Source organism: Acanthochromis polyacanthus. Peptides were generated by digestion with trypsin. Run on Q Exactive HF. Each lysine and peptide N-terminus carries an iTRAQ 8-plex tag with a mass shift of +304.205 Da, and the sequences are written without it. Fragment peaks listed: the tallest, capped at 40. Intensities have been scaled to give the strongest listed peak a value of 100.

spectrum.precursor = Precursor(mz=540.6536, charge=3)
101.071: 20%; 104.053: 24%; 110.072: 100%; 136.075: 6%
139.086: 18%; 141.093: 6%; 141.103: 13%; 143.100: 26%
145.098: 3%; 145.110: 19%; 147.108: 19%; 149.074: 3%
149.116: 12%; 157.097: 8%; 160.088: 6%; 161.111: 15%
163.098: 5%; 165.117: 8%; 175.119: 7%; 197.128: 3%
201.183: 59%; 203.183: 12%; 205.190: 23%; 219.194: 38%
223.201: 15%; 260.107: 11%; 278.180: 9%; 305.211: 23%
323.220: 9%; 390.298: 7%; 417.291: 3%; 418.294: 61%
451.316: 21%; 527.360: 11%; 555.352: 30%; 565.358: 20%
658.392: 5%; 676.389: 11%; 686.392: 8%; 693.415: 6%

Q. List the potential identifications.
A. LHMQLQNK, 99%

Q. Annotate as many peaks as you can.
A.
imm(H)	110.072
b_1	418.294
b_2	555.352
imm(M)	104.053
cleaved tag	305.211
y_1	451.316
y_2	565.358
imm(Q)	101.071
int(MQ)	260.107
y_3-17	676.389
a_2	527.360
b_2(2+)	278.180
b_3	686.392
a_1	390.298
y_3	693.415
a_3	658.392

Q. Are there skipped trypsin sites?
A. None present.

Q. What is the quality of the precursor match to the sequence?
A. With a calculated m/z of 540.6552, the error comes to -3.0 ppm.

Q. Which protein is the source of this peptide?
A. NSF attachment protein beta (A0A3Q1GCT3), residues 72 to 79.